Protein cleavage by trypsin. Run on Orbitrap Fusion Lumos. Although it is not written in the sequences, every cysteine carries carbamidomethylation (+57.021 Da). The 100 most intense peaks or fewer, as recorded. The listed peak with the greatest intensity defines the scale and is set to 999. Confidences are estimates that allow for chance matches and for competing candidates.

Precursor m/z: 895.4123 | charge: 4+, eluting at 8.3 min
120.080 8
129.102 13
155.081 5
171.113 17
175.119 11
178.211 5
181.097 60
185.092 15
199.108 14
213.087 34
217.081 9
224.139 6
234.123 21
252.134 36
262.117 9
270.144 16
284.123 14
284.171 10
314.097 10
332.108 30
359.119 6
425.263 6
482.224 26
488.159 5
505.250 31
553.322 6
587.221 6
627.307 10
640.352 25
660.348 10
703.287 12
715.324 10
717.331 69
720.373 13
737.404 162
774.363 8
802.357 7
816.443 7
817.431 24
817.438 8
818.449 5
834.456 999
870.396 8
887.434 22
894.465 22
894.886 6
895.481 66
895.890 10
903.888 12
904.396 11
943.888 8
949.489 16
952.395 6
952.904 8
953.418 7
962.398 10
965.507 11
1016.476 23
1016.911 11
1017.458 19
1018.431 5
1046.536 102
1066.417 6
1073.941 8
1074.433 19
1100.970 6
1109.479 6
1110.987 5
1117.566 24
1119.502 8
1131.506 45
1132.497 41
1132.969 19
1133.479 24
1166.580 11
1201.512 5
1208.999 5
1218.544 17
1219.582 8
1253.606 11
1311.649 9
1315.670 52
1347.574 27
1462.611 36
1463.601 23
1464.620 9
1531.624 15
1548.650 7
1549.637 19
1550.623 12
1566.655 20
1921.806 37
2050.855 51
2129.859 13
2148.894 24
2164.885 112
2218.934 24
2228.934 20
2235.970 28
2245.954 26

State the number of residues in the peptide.
Peptide length = 32 residues.

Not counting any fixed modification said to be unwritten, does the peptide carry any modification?
No, there is none to report.

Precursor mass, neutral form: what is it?
Result 3577.620 Da; calc: (m/z − 1.00728) × 4.

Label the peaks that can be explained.
y1 = 175.12 | y3 = 425.26 | y4 = 553.32 | y5 = 640.35 | y6 = 737.40 | y7 = 834.46 | y8 = 949.49 | y9 = 1046.54 | y10 = 1117.57 | y12 = 1315.67 | b2 = 262.12 | b4 = 505.25 | b6 = 717.33 | b8 = 887.43 | b9 = 1016.48 | b10 = 1131.51 | b11 = 1218.54 | b12 = 1347.57 | b13 = 1462.61 | b14 = 1549.64 | b16++ = 903.89 | b17 = 1921.81 | b18 = 2050.86 | b19 = 2164.89 | y6-NH3 = 720.37 | y7-H2O = 816.44 | y7-NH3 = 817.43 | b11-NH3 = 1201.51 | b14-H2O = 1531.62 | b17-H2O++ = 952.40 | b17-NH3++ = 952.90 | b18-H2O++ = 1016.91 | b19-H2O++ = 1073.94 | b19-NH3++ = 1074.43 | b20-H2O = 2245.95 | a2 = 234.12 | internal GL = 171.11 | internal PT-H2O = 181.10 | internal PS = 185.09 | internal PT = 199.11 | internal PD = 213.09 | internal SE = 217.08 | internal PTA-H2O = 252.13 | internal PTA = 270.14 | internal APD = 284.12 | internal EDS-H2O = 314.10 | internal EDS = 332.11 | internal DEN = 359.12 | internal PTAPD = 482.22 | internal EDEN = 488.16 | internal PPSQHL = 660.35 | immonium F = 120.08 | b16++ iso1 = 904.40

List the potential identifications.
NFSRPDGLEDSEDSKEDENVPTAPDPPSQHLR
Est. probability: 99%